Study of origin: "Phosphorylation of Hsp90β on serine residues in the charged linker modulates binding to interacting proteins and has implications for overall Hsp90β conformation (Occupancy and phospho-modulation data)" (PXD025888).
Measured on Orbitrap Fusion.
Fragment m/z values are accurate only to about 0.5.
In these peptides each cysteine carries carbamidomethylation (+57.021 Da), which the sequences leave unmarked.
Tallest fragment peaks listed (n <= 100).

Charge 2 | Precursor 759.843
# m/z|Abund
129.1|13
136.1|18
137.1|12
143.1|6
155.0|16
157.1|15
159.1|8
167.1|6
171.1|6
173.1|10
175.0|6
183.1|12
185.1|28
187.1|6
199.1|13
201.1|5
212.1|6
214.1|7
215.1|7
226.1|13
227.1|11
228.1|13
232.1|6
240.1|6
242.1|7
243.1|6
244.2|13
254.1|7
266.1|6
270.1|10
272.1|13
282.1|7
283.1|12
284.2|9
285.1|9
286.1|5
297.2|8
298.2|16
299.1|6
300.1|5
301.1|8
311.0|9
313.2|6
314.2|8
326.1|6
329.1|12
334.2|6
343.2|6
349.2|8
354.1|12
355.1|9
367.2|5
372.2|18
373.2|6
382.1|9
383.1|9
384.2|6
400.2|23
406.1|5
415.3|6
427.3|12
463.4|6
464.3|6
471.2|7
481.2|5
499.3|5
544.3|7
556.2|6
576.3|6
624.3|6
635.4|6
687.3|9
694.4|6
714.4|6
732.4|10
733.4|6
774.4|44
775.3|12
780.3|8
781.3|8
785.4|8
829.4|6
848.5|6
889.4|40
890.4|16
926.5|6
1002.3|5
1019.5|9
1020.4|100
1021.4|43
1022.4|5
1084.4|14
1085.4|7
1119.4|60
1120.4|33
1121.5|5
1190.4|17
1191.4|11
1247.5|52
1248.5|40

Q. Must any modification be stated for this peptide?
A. Yes, the peptide has a heavy SILAC label on R14.

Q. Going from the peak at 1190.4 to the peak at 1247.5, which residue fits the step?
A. Taking the difference yields 57.1, in agreement with glycine (G), residue mass 57.0.

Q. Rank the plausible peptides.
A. DGVGAVMDSMELER[Label:13C(6)15N(4)] - 99%

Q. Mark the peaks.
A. 155.0 b2-H2O, 167.1 y1-H2O, 173.1 b2, 185.1 y1, 244.2 a3, 254.1 b3-H2O, 272.1 b3, 297.2 y2-NH3, 301.1 a4, 311.0 b4-H2O, 314.2 y2, 329.1 b4, 372.2 a5, 382.1 b5-H2O, 400.2 b5, 427.3 y3, 471.2 a6, 481.2 b6-H2O, 499.3 b6, 556.2 y4, 624.3 y11^2, 687.3 y5, 774.4 y6, 775.3 y6+i, 889.4 y7, 890.4 y7+i, 1020.4 y8, 1021.4 y8+i, 1119.4 y9, 1120.4 y9+i, 1190.4 y10, 1191.4 y10+i, 1247.5 y11, 1248.5 y11+i

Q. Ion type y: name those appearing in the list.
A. y1, y2, y3, y4, y5, y6, y7, y8, y9, y10 and y11.

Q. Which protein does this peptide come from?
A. Elongation factor G, mitochondrial (GFM1, Q96RP9), residues 83 to 96.

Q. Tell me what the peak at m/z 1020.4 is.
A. What appears at m/z 1020.4 is y8, namely the last 8 residues (MDSMELER), charge 1+.